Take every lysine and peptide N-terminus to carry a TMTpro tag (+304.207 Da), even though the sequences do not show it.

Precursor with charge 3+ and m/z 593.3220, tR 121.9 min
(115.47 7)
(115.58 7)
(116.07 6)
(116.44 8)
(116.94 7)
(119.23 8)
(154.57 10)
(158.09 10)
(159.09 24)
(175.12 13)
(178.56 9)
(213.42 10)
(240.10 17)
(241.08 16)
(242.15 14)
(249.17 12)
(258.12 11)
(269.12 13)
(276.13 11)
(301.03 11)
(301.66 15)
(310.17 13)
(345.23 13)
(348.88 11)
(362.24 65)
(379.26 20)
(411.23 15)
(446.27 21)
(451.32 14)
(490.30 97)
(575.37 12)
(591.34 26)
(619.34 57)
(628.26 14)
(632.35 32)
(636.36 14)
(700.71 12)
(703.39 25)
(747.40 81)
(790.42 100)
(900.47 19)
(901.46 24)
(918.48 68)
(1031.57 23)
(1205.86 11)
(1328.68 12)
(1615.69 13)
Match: GQEQLQSAWTGLR
Conf.: near certain
Mods: only the fixed ones | Elemental formula: C71[13C]7H125N21[15N]2O24 | Precursor error: -0.1 ppm | Matched intensity: 69% | From protein: Spectrin beta chain (Sptbn4, Q8VIE5) | Location: 1591-1603 | Species: Mus musculus | Measured neutral mass: 1776.944 Da
Peak labels:
ion	m/z
y1-NH3	158.09
imm W	159.09
y1	175.12
int QL	242.15
int AW	258.12
y3	345.23
b1	362.24
y4	446.27
b2	490.30
a3	591.34
b3	619.34
y5	632.35
y6	703.39
b4	747.40
y7	790.42
y8-H2O	900.47
y8-NH3	901.46
y8	918.48
y9	1031.57

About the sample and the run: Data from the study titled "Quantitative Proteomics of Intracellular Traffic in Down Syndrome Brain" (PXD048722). Source species: Mus musculus. Conditions of this sample: strain: Ts65Dn x B6C3F1 offspring; material: cerebral cortex synaptic fraction; extract: Triton-insoluble synaptic fraction. Digestion: trypsin. Instrument of acquisition: Orbitrap Fusion.